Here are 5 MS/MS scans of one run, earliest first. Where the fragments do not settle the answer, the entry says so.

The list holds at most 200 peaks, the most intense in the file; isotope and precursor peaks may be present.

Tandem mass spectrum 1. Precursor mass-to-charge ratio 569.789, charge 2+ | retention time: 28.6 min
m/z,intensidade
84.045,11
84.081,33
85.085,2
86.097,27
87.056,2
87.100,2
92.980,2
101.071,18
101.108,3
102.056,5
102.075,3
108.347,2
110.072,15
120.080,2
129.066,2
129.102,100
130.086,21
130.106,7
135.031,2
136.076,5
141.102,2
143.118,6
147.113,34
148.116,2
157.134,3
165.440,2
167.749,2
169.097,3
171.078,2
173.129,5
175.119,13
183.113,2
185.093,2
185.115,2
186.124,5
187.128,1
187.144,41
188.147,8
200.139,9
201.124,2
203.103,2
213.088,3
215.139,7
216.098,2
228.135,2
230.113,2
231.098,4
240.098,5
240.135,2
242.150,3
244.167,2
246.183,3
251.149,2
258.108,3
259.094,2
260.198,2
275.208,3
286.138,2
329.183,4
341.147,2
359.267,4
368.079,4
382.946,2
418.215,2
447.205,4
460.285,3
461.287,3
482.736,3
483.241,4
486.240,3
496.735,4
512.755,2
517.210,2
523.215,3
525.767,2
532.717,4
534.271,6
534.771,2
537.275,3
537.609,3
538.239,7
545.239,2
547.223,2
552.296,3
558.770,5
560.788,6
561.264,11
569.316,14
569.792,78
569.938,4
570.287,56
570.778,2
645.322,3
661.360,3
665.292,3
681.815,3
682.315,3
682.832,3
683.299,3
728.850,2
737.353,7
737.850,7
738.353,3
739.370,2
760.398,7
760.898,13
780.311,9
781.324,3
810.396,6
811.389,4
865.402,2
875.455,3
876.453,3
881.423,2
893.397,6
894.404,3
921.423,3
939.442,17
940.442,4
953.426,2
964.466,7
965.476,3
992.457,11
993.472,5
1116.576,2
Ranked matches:
1) AKEAQDDLVK with a sodium ion in place of a proton (+21.982 Da) (unlocalised) | strong, 90%
Peaks accounted for:
| m/z | ion |
|---|---|
| 147.113 | y1 |
| 246.183 | y2 |
| 359.267 | y3 |
| 739.370 | y6 |
| 810.396 | y7 |
| 939.442 | y8 |
| 534.271 | y9^2+ |
| 200.139 | b2 |
| 329.183 | b3 |
| 665.292 | b6 |
| 780.311 | b7 |
| 893.397 | b8 |
| 447.205 | b8^2+ |
| 992.457 | b9 |
| 496.735 | b9^2+ |
| 129.102 | y1-18 |
| 130.086 | y1-17 |
| 921.423 | y8-18 |
| 525.767 | y9-17^2+ |
| 183.113 | b2-17 |
| 865.402 | a8 |
| 964.466 | a9 |
| 560.788 | prec-18^2+ |
| 569.792 | prec^2+ |
| 84.045 | immonium E-18 |
| 84.081 | immonium K-17 |
| 86.097 | immonium L/I |
| 101.071 | immonium Q |
| 101.108 | immonium K |
| 102.056 | immonium E |
| 85.085 | immonium K-17 M+1 |
| 87.100 | immonium L/I M+1 |
| 102.075 | immonium Q M+1 |
| 130.106 | y1-18 M+1 |
| 148.116 | y1 M+1 |
| 534.771 | y9^2+ M+1 |
| 894.404 | b8 M+1 |
| 940.442 | y8 M+1 |
| 965.476 | a9 M+1 |

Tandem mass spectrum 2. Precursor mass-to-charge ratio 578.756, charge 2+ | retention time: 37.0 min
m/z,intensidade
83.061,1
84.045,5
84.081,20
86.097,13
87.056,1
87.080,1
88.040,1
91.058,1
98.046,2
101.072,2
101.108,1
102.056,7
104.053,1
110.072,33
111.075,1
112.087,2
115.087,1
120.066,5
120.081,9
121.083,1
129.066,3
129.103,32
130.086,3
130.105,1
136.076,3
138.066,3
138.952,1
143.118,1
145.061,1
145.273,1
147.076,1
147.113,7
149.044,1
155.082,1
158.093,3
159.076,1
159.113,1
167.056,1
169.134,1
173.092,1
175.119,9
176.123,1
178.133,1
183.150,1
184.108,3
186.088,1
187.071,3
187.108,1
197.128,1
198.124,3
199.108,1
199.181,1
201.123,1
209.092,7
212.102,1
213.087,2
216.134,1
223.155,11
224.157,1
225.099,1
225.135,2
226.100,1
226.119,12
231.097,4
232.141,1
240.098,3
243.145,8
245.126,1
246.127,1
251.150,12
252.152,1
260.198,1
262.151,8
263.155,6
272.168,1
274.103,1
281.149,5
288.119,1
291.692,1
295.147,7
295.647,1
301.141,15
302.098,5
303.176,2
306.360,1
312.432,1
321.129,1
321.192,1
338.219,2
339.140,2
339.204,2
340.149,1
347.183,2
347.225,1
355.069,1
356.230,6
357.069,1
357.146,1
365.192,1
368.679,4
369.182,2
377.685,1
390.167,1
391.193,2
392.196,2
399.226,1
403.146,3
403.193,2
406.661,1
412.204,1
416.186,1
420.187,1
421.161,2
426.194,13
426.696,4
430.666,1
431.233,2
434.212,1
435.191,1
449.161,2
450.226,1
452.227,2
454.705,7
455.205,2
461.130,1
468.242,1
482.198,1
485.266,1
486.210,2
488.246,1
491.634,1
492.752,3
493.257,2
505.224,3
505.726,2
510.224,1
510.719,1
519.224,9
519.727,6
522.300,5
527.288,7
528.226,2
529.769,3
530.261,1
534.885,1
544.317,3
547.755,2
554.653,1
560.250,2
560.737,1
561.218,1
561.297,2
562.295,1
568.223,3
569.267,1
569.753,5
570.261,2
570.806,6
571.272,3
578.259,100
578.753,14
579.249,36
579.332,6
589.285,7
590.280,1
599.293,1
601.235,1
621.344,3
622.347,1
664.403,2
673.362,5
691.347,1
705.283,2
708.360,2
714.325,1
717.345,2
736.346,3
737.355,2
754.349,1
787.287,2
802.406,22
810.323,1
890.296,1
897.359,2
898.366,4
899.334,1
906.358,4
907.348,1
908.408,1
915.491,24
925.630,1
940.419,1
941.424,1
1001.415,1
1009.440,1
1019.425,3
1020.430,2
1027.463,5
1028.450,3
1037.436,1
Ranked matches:
1) HLNSHFN[Deamidated]GET | very strong, 99%
Chemical formula: C49H69N15O18 | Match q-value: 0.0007
Peaks accounted for:
| m/z | ion |
|---|---|
| 120.066 | y1 |
| 421.161 | y4 |
| 568.223 | y5 |
| 705.283 | y6 |
| 906.358 | y8 |
| 510.224 | y9^2+ |
| 251.150 | b2 |
| 365.192 | b3 |
| 452.227 | b4 |
| 589.285 | b5 |
| 295.147 | b5^2+ |
| 736.346 | b6 |
| 368.679 | b6^2+ |
| 426.194 | b7^2+ |
| 908.408 | b8 |
| 454.705 | b8^2+ |
| 1037.436 | b9 |
| 519.224 | b9^2+ |
| 102.056 | y1-18 |
| 231.097 | y2-18 |
| 288.119 | y3-18 |
| 403.146 | y4-18 |
| 347.183 | b3-18 |
| 434.212 | b4-18 |
| 435.191 | b4-17 |
| 571.272 | b5-18 |
| 510.719 | b9-17^2+ |
| 223.155 | a2 |
| 708.360 | a6 |
| 569.753 | prec-18^2+ |
| 578.753 | prec^2+ |
| 302.098 | internal-N[Deamidated]GE |
| 321.129 | internal-NSH-18 |
| 339.140 | internal-NSH |
| 486.210 | internal-NSHF |
| 84.045 | immonium E-18 |
| 86.097 | immonium L/I |
| 87.056 | immonium N |
| 110.072 | immonium H |
| 120.081 | immonium F |
| 111.075 | immonium H M+1 |
| 121.083 | immonium F M+1 |
| 224.157 | a2 M+1 |
| 252.152 | b2 M+1 |
| 295.647 | b5^2+ M+1 |
| 369.182 | b6^2+ M+1 |
| 426.696 | b7^2+ M+1 |
| 455.205 | b8^2+ M+1 |
| 519.727 | b9^2+ M+1 |
| 737.355 | b6 M+1 |

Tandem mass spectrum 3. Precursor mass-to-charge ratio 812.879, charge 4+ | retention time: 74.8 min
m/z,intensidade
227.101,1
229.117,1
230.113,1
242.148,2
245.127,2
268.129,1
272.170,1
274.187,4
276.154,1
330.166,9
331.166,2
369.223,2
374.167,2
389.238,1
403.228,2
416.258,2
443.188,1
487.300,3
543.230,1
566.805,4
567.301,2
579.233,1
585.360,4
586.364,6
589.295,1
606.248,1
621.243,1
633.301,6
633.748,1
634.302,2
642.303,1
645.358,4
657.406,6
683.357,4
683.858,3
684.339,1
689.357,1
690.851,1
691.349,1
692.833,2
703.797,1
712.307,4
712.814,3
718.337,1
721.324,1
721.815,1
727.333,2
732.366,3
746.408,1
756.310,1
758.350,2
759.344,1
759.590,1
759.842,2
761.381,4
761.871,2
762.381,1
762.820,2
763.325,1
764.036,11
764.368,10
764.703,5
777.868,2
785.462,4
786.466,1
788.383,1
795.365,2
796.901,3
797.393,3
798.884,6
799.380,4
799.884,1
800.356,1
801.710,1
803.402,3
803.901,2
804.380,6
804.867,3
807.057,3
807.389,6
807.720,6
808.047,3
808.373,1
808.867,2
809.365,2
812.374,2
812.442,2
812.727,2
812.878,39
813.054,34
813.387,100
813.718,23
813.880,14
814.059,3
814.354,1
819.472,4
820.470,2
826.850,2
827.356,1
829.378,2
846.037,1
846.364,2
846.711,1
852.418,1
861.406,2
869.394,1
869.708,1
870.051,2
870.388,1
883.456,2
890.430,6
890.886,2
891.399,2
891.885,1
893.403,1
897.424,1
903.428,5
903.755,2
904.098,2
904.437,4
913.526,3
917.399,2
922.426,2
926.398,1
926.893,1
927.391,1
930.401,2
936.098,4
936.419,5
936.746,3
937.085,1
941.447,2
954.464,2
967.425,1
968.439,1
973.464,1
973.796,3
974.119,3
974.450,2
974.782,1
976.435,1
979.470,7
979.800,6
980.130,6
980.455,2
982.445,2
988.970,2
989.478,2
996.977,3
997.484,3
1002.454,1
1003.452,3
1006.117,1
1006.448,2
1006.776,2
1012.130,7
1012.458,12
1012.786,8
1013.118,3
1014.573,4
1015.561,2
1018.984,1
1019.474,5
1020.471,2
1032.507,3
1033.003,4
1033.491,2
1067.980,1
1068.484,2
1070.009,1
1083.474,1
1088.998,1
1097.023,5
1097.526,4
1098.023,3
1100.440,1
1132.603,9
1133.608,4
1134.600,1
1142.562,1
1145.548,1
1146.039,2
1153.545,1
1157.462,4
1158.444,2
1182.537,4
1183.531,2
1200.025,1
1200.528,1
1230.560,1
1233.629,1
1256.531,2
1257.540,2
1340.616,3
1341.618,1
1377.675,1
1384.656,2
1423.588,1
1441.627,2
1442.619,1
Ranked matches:
1) GSGFGHNGVDGN[Deamidated]GVGQSQAGSGSTPSEPHPVLEK | weak, 60%
2) GSGFGHN[Deamidated]GVDGNGVGQSQAGSGSTPSEPHPVLEK | very weak, 25%
Peaks accounted for, assuming the first:
| m/z | ion |
|---|---|
| 276.154 | y2 |
| 389.238 | y3 |
| 585.360 | y5 |
| 819.472 | y7 |
| 1132.603 | y10 |
| 566.805 | y10^2+ |
| 1233.629 | y11 |
| 689.357 | y13^2+ |
| 761.381 | y15^2+ |
| 796.901 | y16^2+ |
| 996.977 | y20^2+ |
| 543.230 | b6 |
| 1100.440 | b12 |
| 1157.462 | b13 |
| 579.233 | b13^2+ |
| 1256.531 | b14 |
| 1441.627 | b16 |
| 788.383 | y16-17^2+ |
| 852.418 | y17-17^2+ |
| 795.365 | b9-18 |
| 1423.588 | b16-18 |
| 712.307 | b16-18^2+ |
| 756.310 | b17-17^2+ |
| 812.878 | prec^4+ |
| 567.301 | y10^2+ M+1 |
| 712.814 | b16-18^2+ M+1 |
| 820.470 | y7 M+1 |
| 997.484 | y20^2+ M+1 |
| 1133.608 | y10 M+1 |
| 1257.540 | b14 M+1 |
| 1442.619 | b16 M+1 |

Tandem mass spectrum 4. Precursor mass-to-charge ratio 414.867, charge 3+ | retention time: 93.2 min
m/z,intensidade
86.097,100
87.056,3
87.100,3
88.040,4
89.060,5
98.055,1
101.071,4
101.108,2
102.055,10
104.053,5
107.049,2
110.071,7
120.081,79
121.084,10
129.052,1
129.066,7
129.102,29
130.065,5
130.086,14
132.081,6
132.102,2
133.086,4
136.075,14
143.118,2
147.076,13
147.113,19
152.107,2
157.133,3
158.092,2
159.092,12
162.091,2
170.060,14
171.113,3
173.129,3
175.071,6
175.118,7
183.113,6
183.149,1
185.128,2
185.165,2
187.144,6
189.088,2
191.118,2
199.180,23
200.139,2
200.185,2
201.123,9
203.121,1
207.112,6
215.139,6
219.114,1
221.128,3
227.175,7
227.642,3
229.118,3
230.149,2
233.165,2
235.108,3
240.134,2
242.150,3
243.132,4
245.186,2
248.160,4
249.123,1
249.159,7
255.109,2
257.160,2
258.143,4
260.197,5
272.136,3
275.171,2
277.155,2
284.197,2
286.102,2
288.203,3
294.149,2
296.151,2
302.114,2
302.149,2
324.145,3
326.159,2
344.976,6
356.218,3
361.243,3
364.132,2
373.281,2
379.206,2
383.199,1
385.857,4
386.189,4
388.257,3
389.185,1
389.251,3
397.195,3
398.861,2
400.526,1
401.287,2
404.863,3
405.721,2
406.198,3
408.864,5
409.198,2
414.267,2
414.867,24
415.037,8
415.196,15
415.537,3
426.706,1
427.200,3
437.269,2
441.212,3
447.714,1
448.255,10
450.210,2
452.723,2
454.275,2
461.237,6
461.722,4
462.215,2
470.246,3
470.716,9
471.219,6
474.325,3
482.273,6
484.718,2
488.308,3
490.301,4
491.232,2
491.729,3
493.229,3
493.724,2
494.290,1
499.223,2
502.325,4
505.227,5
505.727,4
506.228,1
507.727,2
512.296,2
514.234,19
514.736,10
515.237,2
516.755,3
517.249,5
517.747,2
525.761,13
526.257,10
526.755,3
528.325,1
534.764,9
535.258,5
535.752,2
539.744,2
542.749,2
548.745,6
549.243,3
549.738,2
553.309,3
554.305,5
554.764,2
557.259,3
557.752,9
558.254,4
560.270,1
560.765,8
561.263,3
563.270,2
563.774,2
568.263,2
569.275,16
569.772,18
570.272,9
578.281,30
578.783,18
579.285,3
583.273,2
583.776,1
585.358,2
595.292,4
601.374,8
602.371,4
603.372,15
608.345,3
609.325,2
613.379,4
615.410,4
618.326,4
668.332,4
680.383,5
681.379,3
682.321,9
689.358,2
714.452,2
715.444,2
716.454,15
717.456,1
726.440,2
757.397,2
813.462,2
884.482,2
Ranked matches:
1) SSEELLSALQK and a calcium ion in place of two protons (+37.947 Da), position not fixed by the fragments | strong, 90%
Peaks accounted for:
| m/z | ion |
|---|---|
| 147.113 | y1 |
| 275.171 | y2 |
| 388.257 | y3 |
| 230.149 | y4^2+ |
| 470.246 | y8^2+ |
| 534.764 | y9^2+ |
| 578.281 | y10^2+ |
| 385.857 | y10^3+ |
| 175.071 | b2 |
| 129.102 | y1-18 |
| 130.086 | y1-17 |
| 257.160 | y2-18 |
| 258.143 | y2-17 |
| 461.237 | y8-18^2+ |
| 525.761 | y9-18^2+ |
| 569.275 | y10-18^2+ |
| 569.772 | y10-17^2+ |
| 286.102 | b3-18 |
| 147.076 | a2 |
| 408.864 | prec-18^3+ |
| 414.867 | prec^3+ |
| 86.097 | immonium L/I |
| 101.071 | immonium Q |
| 101.108 | immonium K |
| 102.055 | immonium E |
| 87.100 | immonium L/I M+1 |
| 386.189 | y10^3+ M+1 |
| 409.198 | prec-18^3+ M+1 |
| 570.272 | y10-17^2+ M+1 |
| 578.783 | y10^2+ M+1 |
| 579.285 | y10^2+ M+2 |

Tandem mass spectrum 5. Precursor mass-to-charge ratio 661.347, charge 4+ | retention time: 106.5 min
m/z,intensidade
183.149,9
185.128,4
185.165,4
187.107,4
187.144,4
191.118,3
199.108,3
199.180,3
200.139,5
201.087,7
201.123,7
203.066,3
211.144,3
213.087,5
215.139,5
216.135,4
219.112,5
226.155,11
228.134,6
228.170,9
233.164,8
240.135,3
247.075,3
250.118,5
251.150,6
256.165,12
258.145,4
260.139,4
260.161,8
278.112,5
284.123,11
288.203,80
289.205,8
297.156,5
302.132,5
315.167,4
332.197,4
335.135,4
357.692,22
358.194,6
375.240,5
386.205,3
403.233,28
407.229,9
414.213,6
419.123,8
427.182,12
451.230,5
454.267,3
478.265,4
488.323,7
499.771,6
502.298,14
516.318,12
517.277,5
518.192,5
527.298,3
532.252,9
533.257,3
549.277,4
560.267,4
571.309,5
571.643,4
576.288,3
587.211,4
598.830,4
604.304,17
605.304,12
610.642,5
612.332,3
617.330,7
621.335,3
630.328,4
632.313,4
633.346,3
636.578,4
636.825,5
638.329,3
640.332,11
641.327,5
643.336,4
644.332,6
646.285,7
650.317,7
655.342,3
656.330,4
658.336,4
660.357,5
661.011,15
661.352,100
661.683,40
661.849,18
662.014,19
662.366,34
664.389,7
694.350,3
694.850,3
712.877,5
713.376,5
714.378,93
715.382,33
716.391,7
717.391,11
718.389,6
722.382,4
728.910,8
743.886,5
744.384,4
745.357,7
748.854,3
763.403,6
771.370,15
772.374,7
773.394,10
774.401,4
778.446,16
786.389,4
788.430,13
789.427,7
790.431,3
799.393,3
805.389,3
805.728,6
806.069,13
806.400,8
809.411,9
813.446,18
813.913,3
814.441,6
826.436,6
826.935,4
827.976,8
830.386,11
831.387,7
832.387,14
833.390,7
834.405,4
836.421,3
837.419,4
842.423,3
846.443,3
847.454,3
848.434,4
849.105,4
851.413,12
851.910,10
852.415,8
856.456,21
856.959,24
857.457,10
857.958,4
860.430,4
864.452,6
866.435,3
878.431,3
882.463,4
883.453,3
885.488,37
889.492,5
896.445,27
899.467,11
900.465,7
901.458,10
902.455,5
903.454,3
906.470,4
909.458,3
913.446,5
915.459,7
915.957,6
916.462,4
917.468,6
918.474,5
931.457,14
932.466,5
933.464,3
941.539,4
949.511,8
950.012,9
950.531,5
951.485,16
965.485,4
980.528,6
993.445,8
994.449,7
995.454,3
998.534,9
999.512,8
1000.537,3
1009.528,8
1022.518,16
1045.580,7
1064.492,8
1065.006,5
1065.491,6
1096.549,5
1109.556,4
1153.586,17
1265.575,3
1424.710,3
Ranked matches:
1) MKGN[Deamidated]VDISAPKIEGEMQVPDVDIR | moderate, 75%
2) MKGNVDISAPKIEGEMQVPDVDIR via the M+1 peak | very weak, 15%
Peaks accounted for, assuming the first:
| m/z | ion |
|---|---|
| 288.203 | y2 |
| 403.233 | y3 |
| 502.298 | y4 |
| 617.330 | y5 |
| 714.378 | y6 |
| 357.692 | y6^2+ |
| 813.446 | y7 |
| 407.229 | y7^2+ |
| 260.139 | b2 |
| 646.285 | b6 |
| 851.413 | b16^2+ |
| 386.205 | y3-17 |
| 1424.710 | b14-17 |
| 427.182 | internal-PDVD |
| 289.205 | y2 M+1 |
| 358.194 | y6^2+ M+1 |
| 715.382 | y6 M+1 |
| 716.391 | y6 M+2 |
| 851.910 | b16^2+ M+1 |
| 852.415 | b16^2+ M+2 |

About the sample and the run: Species in the dataset: Homo sapiens and Mus musculus. enzyme=trypsin. Instrument | Q Exactive.